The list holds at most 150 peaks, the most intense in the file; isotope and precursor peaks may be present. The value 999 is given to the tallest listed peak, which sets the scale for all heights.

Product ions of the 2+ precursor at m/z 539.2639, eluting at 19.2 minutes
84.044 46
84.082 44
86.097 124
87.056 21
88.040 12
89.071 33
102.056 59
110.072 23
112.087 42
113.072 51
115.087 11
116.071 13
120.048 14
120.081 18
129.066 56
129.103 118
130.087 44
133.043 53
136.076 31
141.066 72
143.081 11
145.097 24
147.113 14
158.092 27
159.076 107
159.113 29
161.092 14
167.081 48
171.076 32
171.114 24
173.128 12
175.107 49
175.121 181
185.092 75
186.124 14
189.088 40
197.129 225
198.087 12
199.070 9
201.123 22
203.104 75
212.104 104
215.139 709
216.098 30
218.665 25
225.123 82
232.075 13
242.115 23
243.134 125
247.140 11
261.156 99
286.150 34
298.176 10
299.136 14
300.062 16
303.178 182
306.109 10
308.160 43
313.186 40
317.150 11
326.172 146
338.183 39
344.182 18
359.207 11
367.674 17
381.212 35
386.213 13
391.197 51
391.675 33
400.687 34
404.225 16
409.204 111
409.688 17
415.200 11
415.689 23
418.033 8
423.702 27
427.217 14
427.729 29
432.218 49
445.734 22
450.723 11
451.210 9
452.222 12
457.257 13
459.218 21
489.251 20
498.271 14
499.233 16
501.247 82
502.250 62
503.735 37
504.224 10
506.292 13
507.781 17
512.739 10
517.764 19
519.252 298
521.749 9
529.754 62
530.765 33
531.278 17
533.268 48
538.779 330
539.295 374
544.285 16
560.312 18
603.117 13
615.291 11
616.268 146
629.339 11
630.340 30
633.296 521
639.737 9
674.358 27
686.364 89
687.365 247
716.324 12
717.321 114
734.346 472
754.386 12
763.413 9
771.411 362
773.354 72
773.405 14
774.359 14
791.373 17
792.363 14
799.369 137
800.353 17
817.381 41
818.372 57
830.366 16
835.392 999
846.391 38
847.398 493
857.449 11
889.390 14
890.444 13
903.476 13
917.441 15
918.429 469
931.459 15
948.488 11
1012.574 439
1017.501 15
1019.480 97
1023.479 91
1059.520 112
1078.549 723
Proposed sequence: EITTNSEQR (near certain)
Modified residues: none
Molecular formula: C42H72N14O19
Calculated mass: 1076.5098 Da
Error: +3.2 ppm
Explained intensity: 41%
Bonds covered: 7 of 8
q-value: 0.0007
Fragment matches:
835.392: y7
215.139: a2
633.296: y5
734.346: y6
519.252: y4
303.178: y2
175.121: y1
326.172: b3-18
616.268: y5-17
243.134: b2
86.097: imm(L/I)
717.321: y6-17
225.123: b2-18
501.247: y4-18
203.104: int TT
185.092: int TT-18
102.056: a1
818.372: y7-17
175.107: int TT-28
432.218: y3
84.044: imm(E-18)
112.087: imm(R-17)
817.381: y7-18
286.150: y2-17
216.098: int TN
158.092: y1-17
87.056: imm(N)
344.182: b3
367.674: y6^2
409.688: y7-17^2
427.217: b4-18
198.087: int TN-18
615.291: y5-18
317.150: y5^2

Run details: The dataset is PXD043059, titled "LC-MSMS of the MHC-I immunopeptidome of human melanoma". The sample material stems from Homo sapiens. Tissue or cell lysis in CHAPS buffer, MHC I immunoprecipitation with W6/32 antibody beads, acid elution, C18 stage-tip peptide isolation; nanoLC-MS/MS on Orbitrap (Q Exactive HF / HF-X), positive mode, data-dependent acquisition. Sample details: extract: MHC class I immunoprecipitated peptides. Take into account that no protease digestion was applied to these peptides.